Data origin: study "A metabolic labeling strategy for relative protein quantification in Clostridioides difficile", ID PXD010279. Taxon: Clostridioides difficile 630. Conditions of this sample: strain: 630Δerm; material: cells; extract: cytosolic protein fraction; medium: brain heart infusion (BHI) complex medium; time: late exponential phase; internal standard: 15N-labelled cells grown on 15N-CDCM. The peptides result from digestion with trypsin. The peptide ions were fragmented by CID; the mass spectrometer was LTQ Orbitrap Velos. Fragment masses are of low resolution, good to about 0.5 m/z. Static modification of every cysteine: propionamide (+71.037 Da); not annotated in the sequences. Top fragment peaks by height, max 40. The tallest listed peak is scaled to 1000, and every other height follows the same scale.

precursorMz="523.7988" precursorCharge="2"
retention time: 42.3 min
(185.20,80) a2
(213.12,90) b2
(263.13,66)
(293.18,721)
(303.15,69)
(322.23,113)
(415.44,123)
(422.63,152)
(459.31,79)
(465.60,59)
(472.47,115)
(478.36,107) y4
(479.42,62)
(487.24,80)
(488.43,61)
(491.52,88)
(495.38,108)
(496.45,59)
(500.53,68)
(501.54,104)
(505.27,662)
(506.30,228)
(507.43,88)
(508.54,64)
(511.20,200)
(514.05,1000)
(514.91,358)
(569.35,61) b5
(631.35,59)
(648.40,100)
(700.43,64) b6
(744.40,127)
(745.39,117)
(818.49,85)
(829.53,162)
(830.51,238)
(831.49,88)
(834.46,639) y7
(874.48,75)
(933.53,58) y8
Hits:
- IVDQIMISK	95%
PTMs: none; Formula: C46H83N11O14S; Theoretical neutral mass: 1045.5842 Da; Precursor mass error: -1.1 ppm; Intensity explained: 16%; From protein: Transcriptional regulator, sigma-54-dependent (CD630_04020, Q188I7); Precursor neutral mass: 1045.583 Da